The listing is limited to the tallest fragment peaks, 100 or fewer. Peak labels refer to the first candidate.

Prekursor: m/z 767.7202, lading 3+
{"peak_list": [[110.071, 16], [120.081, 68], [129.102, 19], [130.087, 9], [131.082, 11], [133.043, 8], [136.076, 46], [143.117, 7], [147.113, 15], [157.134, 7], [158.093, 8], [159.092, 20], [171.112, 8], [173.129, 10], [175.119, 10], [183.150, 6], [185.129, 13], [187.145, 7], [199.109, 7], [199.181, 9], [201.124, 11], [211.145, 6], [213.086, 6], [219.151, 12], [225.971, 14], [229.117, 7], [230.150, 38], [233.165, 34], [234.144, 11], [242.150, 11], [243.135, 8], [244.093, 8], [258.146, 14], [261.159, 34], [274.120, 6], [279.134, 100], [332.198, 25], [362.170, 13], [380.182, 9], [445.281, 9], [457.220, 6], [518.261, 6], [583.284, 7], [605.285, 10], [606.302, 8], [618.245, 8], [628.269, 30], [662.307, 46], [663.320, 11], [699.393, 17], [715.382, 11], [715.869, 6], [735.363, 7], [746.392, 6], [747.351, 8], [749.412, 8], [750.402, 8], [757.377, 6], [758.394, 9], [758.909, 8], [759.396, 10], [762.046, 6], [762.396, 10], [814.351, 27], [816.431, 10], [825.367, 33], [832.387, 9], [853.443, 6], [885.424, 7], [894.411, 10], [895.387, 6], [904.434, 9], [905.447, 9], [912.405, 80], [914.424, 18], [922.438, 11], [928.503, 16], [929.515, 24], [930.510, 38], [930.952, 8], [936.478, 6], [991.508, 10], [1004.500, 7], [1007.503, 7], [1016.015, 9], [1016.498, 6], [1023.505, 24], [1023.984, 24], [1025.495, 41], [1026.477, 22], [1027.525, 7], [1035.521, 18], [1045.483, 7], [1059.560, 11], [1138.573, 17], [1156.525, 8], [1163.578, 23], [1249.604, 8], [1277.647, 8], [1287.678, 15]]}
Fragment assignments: 147.11 y1 +K; 234.14 y2 +S; 605.29 y5 +NQE; 662.31 y6 +G; 825.37 y7 +Y; 912.41 y8 +S; 1025.50 y9 +L; 1138.57 y10 +L; 261.16 b2 +FL; 332.20 b3 +A; 445.28 b4 +I; 762.40 b7 +TTD; 922.44 b8 +C[Carbamidomethyl]; 1035.52 b9 +L; 1163.58 b10 +Q; 129.10 y1-H2O; 130.09 y1-NH3; 894.41 y8-H2O; 895.39 y8-NH3; 1249.60 y11-NH3; 904.43 b8-H2O; 233.17 a2; 762.05 prec-NH3+++; 120.08 F immonium; 133.04 C(cam) immonium; 136.08 Y immonium
Leading candidate: FLAITTDC[Carbamidomethyl]LQLLSYGNQESK 0.99
Modifications: carbamidomethylation on C8
Backbone bonds with an ion: 14 of 19
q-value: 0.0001
Measured neutral mass: 2300.139 Da
Order not fixed by the main ion series: F1-L2, T5-D7, N16-E18

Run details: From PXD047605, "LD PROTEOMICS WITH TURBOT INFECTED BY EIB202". organism=Scophthalmus maximus. Conditions of this sample: material: liver lipid droplets; time: 48 hours post-injection; treatment: PBS injection (control). Digestion of the proteins employed trypsin. The spectra come from Q Exactive HF, and fragmentation was by HCD.